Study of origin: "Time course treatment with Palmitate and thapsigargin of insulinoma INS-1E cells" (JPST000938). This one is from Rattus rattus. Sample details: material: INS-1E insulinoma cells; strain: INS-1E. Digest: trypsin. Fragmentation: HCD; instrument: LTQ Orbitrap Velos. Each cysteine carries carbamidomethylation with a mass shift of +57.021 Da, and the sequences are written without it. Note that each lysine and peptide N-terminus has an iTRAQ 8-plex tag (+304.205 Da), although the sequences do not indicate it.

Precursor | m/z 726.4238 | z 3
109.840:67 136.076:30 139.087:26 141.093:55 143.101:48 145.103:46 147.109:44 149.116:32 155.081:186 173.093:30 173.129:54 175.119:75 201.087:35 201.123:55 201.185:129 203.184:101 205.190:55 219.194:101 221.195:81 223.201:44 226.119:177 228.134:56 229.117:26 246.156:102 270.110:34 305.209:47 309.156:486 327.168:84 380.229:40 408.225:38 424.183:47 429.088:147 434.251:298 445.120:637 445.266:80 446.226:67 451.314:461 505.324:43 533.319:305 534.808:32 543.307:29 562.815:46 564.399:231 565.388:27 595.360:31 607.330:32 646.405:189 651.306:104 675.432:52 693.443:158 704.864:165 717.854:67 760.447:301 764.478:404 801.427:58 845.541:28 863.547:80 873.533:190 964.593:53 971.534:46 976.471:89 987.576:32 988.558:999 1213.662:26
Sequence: EVLNLDPGATVAEIK
How sure: 99%
Formula: C83[13C]14H165N23[15N]2O30
Explained intensity: 59%
Bond coverage: 12 of 14
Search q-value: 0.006
Stretches of unproven order: P7-A9
Peak labels:
109.840 67 ?
136.076 30 ?
139.087 26 ?
141.093 55 ?
143.101 48 ?
145.103 46 ?
147.109 44 ?
149.116 32 ?
155.081 186 internal PG
173.093 30 internal AT
173.129 54 internal TV-CO
175.119 75 ?
201.087 35 internal AE
201.123 55 internal TV
201.185 129 ?
203.184 101 ?
205.190 55 ?
219.194 101 ?
221.195 81 ?
223.201 44 ?
226.119 177 internal PGA
228.134 56 internal LN
229.117 26 internal LD
246.156 102 ?
270.110 34 internal DPG
305.209 47 cleaved tag
309.156 486 ?
327.168 84 internal PGAT
380.229 40 ?
408.225 38 ?
424.183 47 ?
429.088 147 ?
434.251 298 b1
445.120 637 ?
445.266 80 ?
446.226 67 ?
451.314 461 y1
505.324 43 a2
533.319 305 b2
534.808 32 ?
543.307 29 ?
562.815 46 ?
564.399 231 y2
565.388 27 ?
595.360 31 y9++
607.330 32 ?
646.405 189 b3
651.306 104 ?
675.432 52 y3-H2O
693.443 158 y3
704.864 165 ?
717.854 67 ?
760.447 301 b4
764.478 404 y4
801.427 58 ?
845.541 28 y5-H2O
863.547 80 y5
873.533 190 b5
964.593 53 y6
971.534 46 b6-NH3
976.471 89 ?
987.576 32 ?
988.558 999 b6
1213.662 26 b9